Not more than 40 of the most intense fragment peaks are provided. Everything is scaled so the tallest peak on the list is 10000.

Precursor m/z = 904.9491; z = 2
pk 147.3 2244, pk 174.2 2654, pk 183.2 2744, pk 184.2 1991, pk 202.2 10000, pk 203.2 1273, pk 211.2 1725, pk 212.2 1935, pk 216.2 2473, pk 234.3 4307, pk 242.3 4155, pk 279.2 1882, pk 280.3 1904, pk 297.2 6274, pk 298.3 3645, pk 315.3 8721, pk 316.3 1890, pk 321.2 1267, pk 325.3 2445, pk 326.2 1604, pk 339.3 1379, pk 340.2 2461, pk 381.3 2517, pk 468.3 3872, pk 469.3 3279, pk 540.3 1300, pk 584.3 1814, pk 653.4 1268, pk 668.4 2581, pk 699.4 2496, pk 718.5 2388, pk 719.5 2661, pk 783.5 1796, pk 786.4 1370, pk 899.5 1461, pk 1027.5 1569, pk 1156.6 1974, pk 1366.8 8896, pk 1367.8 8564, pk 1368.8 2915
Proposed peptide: NSLKPIEEDDSLSFSK
Confidence in the match: 99%
Molecular formula: C78H125N19O30
Theoretical neutral mass: 1807.8840 Da
Precursor mass error: -0.2 ppm
Intensity explained: 58%
Bonds covered: 12 of 15
Taxon: Apis mellifera
Neutral mass: 1807.884 Da
Stretches of unproven order: N1-S2, E8-D9, S11-L12
Fragment matches: {"147.3": "y1+", "174.2": "a2+", "202.2": "b2+", "216.2": "y2-H2O+", "234.3": "y2+", "297.2": "b3-H2O+", "315.3": "b3+", "381.3": "y3+", "468.3": "y4+", "540.3": "b5+", "653.4": "b6+", "668.4": "y6+", "783.5": "y7+", "1027.5": "y9+", "1156.6": "y10+", "1366.8": "y12+", "1367.8": "y12+ M+1"}

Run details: Sample from Apis mellifera. The sample: material: hemocytes; extract: cell-surface tryptic shaving peptides. The digestion used trypsin. Fragmentation by HCD; spectra measured on Orbitrap Exploris 240. Fragment masses are of low resolution, good to about 0.5 m/z.